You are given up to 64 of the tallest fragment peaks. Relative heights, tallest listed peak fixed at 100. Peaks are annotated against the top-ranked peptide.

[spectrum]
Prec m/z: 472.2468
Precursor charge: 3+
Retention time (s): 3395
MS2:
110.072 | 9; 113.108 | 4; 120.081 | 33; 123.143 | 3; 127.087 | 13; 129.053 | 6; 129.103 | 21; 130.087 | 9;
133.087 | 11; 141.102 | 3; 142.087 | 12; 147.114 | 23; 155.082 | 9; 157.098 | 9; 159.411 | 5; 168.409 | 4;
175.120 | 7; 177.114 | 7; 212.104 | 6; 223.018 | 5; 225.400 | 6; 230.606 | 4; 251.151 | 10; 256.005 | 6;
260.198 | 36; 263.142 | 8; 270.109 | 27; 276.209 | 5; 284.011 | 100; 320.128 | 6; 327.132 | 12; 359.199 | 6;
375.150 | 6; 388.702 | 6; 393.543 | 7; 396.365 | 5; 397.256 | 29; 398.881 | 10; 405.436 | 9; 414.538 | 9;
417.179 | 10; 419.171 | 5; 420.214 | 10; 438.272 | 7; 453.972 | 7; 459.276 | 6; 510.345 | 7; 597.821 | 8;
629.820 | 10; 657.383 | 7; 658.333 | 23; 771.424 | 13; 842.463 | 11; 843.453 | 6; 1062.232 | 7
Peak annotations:
m/z 110.072: imm(H)
m/z 120.081: imm(F)
m/z 129.103: a2
m/z 130.087: y1-NH3
m/z 147.114: y1
m/z 157.098: b2
m/z 212.104: int GPG
m/z 260.198: y2
m/z 270.109: int PGD
m/z 320.128: int GDF
m/z 327.132: int GPGD
m/z 397.256: y3
m/z 417.179: int PGDF
m/z 420.214: y11+++
m/z 510.345: y4
m/z 597.821: y11-CH4SO++
m/z 629.820: y11++
m/z 657.383: y5
m/z 658.333: y12++
m/z 771.424: y6
m/z 842.463: y7
Ranking:
* VGPGDFANM[Oxidation]LHLK [firm]
Elemental formula: C63H99N17O18S
Calculated mass: 1413.7075 Da
Explained intensity: 50%
Protein match: Leucine-rich repeat neuronal protein 2 (LRRN2, O75325)
Location: 276-288
Taxon: Homo sapiens

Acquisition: Sample organism: Homo sapiens. For digestion, trypsin was used. Fragmentation type: HCD.